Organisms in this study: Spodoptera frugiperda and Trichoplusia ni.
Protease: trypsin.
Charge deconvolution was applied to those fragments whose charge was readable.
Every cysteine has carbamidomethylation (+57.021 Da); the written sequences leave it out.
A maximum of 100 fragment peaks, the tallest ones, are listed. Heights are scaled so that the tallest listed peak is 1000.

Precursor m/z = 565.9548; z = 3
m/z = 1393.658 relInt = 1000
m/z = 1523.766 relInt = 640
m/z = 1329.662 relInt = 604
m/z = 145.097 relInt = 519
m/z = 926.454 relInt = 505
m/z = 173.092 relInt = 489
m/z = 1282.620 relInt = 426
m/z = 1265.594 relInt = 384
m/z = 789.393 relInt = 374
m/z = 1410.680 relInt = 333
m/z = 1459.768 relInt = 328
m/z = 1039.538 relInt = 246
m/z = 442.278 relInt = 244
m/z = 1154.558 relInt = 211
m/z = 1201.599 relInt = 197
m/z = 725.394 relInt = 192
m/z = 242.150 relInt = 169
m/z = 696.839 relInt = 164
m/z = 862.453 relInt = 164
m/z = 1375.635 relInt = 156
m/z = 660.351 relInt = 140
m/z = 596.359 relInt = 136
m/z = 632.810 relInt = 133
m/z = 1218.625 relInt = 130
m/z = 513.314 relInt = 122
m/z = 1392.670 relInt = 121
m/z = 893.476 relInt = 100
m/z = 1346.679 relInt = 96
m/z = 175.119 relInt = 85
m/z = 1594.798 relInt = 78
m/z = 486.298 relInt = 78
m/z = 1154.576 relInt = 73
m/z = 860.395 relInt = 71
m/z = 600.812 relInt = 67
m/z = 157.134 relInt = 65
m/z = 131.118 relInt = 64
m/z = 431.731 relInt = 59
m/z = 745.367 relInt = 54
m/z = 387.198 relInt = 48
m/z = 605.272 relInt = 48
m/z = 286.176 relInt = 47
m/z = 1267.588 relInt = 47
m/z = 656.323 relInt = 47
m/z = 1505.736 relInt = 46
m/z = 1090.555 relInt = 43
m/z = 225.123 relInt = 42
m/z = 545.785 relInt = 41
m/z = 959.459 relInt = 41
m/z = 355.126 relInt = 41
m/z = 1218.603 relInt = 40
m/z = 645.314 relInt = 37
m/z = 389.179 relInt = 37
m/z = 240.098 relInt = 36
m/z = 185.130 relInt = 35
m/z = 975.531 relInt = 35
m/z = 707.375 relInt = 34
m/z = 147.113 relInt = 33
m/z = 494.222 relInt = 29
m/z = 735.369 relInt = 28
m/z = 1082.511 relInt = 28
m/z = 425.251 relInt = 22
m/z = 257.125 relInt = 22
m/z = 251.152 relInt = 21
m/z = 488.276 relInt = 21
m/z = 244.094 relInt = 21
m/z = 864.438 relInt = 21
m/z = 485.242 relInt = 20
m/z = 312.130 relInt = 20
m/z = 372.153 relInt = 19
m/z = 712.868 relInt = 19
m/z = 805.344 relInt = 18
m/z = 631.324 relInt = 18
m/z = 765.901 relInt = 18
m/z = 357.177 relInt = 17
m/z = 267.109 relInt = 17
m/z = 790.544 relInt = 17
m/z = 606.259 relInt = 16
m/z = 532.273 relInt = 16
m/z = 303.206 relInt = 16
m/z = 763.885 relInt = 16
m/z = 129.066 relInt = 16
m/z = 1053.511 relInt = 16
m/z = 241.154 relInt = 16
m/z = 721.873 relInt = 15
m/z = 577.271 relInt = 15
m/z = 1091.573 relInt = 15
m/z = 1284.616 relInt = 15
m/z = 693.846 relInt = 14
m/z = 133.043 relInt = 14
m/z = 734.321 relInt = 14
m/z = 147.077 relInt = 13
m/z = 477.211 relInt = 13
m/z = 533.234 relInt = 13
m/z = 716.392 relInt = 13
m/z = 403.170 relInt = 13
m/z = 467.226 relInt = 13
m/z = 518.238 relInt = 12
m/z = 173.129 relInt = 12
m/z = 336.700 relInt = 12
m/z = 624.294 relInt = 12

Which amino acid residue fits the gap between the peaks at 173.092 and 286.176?
The difference is 113.084, which corresponds to leucine or isoleucine (L/I), residue mass 113.084.

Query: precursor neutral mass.
The calculation (m/z − 1.00728) × 3 returns 1694.843 Da.

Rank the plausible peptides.
TALQQDLHEM[Oxidation]APGLR, 0.99

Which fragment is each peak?
145.097 -> a(2); 157.134 -> int(AL-28); 173.092 -> b(2); 175.119 -> y(1); 185.130 -> int(AL); 242.150 -> int(LQ); 244.094 -> int(QD); 251.152 -> int(LH); 257.125 -> int(QQ); 267.109 -> int(HE); 286.176 -> b(3); 357.177 -> int(QDL); 372.153 -> int(QQD); 425.251 -> y(4)-17; 442.278 -> y(4); 513.314 -> y(5); 532.273 -> y(14)^3+; 632.810 -> y(11)-18^2+; 660.351 -> y(6); 696.839 -> y(12)-18^2+; 725.394 -> y(7)-64; 789.393 -> y(7); 862.453 -> y(8)-64; 926.454 -> y(8); 1039.538 -> y(9); 1154.558 -> y(10); 1218.625 -> y(11)-64; 1265.594 -> y(11)-17; 1282.620 -> y(11); 1346.679 -> y(12)-64; 1392.670 -> y(12)-18; 1393.658 -> y(12)-17; 1410.680 -> y(12); 1459.768 -> y(13)-64; 1523.766 -> y(13); 1594.798 -> y(14)